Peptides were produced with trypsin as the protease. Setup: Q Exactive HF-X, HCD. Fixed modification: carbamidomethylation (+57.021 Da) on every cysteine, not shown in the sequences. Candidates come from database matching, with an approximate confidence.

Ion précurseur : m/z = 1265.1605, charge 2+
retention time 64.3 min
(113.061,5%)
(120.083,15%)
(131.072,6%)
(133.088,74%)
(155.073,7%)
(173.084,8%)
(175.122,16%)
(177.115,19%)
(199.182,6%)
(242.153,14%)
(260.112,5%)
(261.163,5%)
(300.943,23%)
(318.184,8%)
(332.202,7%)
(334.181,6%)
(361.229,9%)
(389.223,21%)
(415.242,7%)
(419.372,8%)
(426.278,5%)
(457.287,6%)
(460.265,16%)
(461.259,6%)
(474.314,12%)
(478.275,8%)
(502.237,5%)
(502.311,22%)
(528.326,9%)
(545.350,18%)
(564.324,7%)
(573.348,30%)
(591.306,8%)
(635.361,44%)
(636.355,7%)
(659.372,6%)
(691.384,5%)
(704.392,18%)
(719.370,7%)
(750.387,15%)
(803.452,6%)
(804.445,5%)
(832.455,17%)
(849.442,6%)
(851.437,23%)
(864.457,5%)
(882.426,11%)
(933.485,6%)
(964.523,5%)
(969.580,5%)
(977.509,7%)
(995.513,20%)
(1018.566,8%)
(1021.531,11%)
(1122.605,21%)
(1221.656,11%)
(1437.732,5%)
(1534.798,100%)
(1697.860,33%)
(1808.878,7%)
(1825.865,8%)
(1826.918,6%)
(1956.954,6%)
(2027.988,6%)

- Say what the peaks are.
  y14 at 1534.798; y5 at 635.361; y15 at 1697.860; b6 at 573.348; y7 at 851.437; b5 at 502.311; b4 at 389.223; y10 at 1122.605; b9 at 995.513; b7 at 704.392; a6 at 545.350; b8 at 832.455; y1 at 175.122; imm(F) at 120.083; y6 at 750.387; b3 at 242.153; a5 at 474.314; y9 at 1021.531; y11 at 1221.656; a4 at 361.229; internal-GLF at 318.184; internal-FLA at 332.202; y13²⁺ at 719.370; y4 at 564.324; y16-NH3 at 1808.878; b9-H2O at 977.509; y15²⁺ at 849.442; y17 at 1956.954; y18 at 2027.988; y8 at 964.523; internal-LF at 261.163; internal-MQ at 260.112; y13 at 1437.732

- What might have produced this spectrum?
  1. AGLFLAMQYPSEVTGITN[Deamidated]AEFIR, 0.99

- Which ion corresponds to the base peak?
  It is y14 at m/z 1534.798: the last 14 residues (PSEVTGITNAEFIR), charge 1+.

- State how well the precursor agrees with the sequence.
  Using the theoretical m/z of 1265.1383, one obtains an error of +17.5 ppm.

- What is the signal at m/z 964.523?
  Ion y8 is the peak at m/z 964.523: the last 8 residues (ITNAEFIR), charge 1+.